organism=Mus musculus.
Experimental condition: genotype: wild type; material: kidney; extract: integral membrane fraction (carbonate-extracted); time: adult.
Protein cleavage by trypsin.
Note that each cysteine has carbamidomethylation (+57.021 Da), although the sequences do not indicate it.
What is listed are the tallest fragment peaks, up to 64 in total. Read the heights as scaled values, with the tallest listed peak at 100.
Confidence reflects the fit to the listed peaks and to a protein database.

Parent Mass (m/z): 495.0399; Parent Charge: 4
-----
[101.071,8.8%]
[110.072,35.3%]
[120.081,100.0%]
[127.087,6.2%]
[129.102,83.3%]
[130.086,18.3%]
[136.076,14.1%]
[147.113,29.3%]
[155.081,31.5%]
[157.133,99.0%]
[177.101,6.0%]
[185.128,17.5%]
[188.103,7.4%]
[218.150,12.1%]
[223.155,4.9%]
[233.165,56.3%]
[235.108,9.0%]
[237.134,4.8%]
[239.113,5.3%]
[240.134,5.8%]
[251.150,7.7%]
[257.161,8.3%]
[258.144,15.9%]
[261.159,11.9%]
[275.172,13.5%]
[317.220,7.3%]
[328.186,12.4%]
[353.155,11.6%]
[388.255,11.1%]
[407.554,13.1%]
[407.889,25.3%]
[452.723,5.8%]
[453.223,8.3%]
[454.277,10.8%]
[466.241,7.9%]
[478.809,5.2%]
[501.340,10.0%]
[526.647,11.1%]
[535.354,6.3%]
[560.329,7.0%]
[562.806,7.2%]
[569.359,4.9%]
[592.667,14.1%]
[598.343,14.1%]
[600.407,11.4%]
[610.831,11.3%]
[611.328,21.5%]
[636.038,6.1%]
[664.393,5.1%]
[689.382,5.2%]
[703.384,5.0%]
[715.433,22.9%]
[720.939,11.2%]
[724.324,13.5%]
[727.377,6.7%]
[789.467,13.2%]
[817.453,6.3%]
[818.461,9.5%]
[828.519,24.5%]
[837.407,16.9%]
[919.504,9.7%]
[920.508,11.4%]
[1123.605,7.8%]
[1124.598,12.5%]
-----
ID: ALNTHIEELKLDVLLQK
Estimated probability: 99%
Explained intensity: 50% | Bonds covered: 15 of 16
Annotation:
imm Q: 101.071
imm H: 110.072
y1-H2O: 129.102
y1-NH3: 130.086
y1: 147.113
a2: 157.133
b2: 185.128
y2-H2O: 257.161
y2-NH3: 258.144
y2: 275.172
internal LDV: 328.186
internal NTH: 353.155
y3: 388.255
internal LNTH: 466.241
y8++: 478.809
y4: 501.340
y13+++: 526.647
y9++: 535.354
y14+++: 560.329
y15+++: 598.343
y5: 600.407
y16+++: 636.038
y11++: 664.393
y6: 715.433
y12++: 720.939
y13++: 789.467
y7: 828.519